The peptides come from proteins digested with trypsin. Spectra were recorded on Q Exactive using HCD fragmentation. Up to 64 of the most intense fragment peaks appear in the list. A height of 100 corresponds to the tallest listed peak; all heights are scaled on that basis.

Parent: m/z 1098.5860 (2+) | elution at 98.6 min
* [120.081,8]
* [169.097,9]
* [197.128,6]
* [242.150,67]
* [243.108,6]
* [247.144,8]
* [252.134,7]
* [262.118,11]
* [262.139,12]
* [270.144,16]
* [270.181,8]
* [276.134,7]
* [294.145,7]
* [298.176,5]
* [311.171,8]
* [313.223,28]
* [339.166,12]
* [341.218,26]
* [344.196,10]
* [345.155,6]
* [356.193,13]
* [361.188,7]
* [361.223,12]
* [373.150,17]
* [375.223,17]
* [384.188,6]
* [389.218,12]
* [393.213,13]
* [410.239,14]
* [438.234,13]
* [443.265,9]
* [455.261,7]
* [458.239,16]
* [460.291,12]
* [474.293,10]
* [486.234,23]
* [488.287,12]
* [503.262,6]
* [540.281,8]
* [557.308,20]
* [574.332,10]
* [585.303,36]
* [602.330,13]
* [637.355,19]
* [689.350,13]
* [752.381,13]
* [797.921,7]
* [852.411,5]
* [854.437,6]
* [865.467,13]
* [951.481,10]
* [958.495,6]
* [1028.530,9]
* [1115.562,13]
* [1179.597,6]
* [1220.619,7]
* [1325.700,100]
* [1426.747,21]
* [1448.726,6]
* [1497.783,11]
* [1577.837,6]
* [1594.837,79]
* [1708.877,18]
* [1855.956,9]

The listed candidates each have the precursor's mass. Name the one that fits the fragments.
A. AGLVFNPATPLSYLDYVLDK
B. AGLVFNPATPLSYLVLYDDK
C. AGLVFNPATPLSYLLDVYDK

A

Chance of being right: 0.99
Explained peaks: y(2) at 262.139 | y(3) at 375.223 | y(4) at 474.293 | y(5) at 637.355 | y(6) at 752.381 | y(7) at 865.467 | y(8) at 1028.530 | y(9) at 1115.562 | y(11) at 1325.700 | y(12) at 1426.747 | y(13) at 1497.783 | y(14) at 1594.837 | y(14)++ at 797.921 | y(15) at 1708.877 | y(16) at 1855.956 | b(3) at 242.150 | b(4) at 341.218 | b(5) at 488.287 | b(6) at 602.330 | b(6)-NH3 at 585.303 | b(9)-NH3 at 854.437 | a(4) at 313.223 | a(5) at 460.291 | a(6) at 574.332 | PA internal at 169.097 | VF internal at 247.144 | PAT-H2O internal at 252.134 | FN internal at 262.118 | PAT internal at 270.144 | GLV internal at 270.181 | PLS internal at 298.176 | VFN internal at 361.188 | NPAT internal at 384.188 | VFNP internal at 458.239 | PLSYLD internal at 689.350 | F immonium at 120.081